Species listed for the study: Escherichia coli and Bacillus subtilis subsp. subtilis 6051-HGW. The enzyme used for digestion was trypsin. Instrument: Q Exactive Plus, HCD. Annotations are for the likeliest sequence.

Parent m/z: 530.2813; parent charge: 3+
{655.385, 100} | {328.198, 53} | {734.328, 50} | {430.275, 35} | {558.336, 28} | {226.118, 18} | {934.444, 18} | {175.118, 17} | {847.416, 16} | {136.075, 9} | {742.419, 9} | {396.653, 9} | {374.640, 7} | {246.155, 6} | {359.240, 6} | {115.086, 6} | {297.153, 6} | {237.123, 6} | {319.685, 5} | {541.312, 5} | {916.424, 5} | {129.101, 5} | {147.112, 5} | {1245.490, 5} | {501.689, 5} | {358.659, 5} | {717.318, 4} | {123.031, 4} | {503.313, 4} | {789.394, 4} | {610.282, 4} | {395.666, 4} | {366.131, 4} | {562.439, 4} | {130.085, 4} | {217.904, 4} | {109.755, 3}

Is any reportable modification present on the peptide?
None to report.

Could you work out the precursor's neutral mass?
In daltons, 1587.822, from (m/z − 1.00728) × 3.

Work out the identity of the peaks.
{"y1 +R": 175.118, "y2 +A": 246.155, "y3 +I": 359.240, "y4 +A": 430.275, "y5 +Q": 558.336, "y6 +P": 655.385, "y6 2+": 328.198, "y7 +S": 742.419, "b8": 734.328, "b9 +L": 847.416, "b10 +S": 934.444, "y5-NH3": 541.312, "y6-NH3 2+": 319.685, "b8-H2O 2+": 358.659, "b10-H2O": 916.424, "int(PQ)": 226.118, "int(PQA)": 297.153}

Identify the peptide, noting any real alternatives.
KGSASSTDLSPQAIAR, 99%